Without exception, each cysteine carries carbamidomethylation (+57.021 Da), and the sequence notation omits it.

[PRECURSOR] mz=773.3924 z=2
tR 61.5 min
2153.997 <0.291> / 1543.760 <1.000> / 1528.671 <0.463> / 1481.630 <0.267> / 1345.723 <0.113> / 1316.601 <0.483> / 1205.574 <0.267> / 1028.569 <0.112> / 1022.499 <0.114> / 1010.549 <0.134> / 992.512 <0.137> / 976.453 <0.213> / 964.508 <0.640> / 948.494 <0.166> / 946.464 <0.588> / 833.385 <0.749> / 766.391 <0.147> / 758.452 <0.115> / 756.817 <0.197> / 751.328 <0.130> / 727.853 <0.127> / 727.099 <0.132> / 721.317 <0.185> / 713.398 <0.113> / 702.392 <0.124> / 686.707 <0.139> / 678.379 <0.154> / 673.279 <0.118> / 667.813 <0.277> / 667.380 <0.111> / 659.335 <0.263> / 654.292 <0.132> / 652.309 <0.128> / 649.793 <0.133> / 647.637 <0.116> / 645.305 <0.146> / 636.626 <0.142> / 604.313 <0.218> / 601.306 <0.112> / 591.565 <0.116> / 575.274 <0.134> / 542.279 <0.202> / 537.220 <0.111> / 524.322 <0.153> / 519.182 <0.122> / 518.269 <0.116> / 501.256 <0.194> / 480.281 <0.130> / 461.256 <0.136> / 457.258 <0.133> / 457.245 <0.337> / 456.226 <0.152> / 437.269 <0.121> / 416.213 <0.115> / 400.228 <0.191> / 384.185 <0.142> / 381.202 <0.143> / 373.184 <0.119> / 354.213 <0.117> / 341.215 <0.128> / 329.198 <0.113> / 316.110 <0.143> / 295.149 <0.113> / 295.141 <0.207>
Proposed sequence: LVQQMLNDFGPQR
Assignment confidence: confident
Modifications: none; Monoisotopic mass: 1544.7769 Da; Intensity explained: 22%; Bonds covered: 6 of 12; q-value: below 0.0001; Source protein: Uroporphyrinogen decarboxylase (UROD, A0AAA9RWR1); Location: 320-332; Protein's organism: Bos taurus; Neutral mass: 1544.770 Da; Order taken from the database: L1-Q3, Q4-M5, N7-D8, P11-R13
Peak identities:
| m/z | ion |
|---|---|
| 833.39 | y7 |
| 946.46 | y8 |
| 1316.60 | y11-17 |
| 1205.57 | y10 |
| 604.31 | y5 |
| 400.23 | y3 |
| 457.26 | y4 |
| 341.22 | b3 |
| 713.40 | b6 |

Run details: Organism(s): Bos taurus. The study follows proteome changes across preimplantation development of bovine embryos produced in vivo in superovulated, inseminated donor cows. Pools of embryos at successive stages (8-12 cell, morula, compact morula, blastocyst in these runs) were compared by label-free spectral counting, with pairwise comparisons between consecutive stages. The sample: strain: Holstein (donor dams); material: pooled embryos; setting: developed in vivo; time: blastocyst. The proteins underwent trypsin digestion. MS used: timsTOF Pro.